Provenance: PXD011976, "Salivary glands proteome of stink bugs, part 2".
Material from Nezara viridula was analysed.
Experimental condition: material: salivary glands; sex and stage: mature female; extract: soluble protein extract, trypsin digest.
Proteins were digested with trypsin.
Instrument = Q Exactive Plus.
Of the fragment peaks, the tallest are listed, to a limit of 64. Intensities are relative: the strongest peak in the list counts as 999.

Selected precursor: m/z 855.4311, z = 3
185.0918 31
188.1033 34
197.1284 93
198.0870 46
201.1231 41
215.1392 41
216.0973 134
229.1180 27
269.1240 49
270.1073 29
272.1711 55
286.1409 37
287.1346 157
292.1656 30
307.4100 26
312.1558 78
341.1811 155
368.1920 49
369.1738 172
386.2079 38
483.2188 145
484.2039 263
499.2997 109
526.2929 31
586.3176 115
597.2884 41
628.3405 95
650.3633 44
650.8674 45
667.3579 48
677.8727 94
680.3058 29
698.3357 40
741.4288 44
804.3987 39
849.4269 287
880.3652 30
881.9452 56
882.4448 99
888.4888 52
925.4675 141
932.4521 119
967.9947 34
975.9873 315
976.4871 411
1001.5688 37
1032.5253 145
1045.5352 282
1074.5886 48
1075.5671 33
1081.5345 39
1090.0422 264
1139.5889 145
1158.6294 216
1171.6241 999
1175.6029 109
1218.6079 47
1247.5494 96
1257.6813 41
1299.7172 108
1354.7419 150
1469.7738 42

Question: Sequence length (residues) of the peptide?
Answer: 22 residues.

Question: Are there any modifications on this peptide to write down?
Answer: No modifications to list.

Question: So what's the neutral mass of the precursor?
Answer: 2563.271 Da, the result of (m/z minus 1.00728) times 3.

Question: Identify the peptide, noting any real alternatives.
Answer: QSAVDITSGENYKPWFLEINPR
Probability: 0.99
Competing matches: none

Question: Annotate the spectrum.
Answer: a2 (188.1033), IT-H2O internal (197.1284), b2-H2O (198.0870), DI-CO internal (201.1231), IT internal (215.1392), b2 (216.0973), DI internal (229.1180), b3-H2O (269.1240), b3-NH3 (270.1073), y2 (272.1711), AVD internal (286.1409), b3 (287.1346), YK internal (292.1656), b4-H2O (368.1920), b4-NH3 (369.1738), b4 (386.2079), b5-H2O (483.2188), b5-NH3 (484.2039), y4 (499.2997), y9++ (586.3176), b6-NH3 (597.2884), y5 (628.3405), y10++ (650.3633), y10++ isotope (650.8674), b7-NH3 (698.3357), y6 (741.4288), p-H2O+++ (849.4269), y14++ (881.9452), y14++ isotope (882.4448), y7 (888.4888), y15++ (925.4675), y16++ (975.9873), y16++ isotope (976.4871), y17++ (1032.5253), y8 (1074.5886), b19-NH3++ (1081.5345), b19++ (1090.0422), y19++ (1139.5889), y9 (1171.6241), y21++ (1218.6079), b12-H2O (1247.5494), y10 (1299.7172)

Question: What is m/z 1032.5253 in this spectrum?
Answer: Ion y17++ is the peak at m/z 1032.5253: the last 17 residues (ITSGENYKPWFLEINPR), charge 2+.

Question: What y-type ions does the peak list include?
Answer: y2, y4, y5, y6, y7, y8, y9, y10, y14, y15, y16, y17, y19 and y21.

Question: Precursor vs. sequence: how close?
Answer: The calculated m/z is 855.4308, so the error is +0.3 ppm.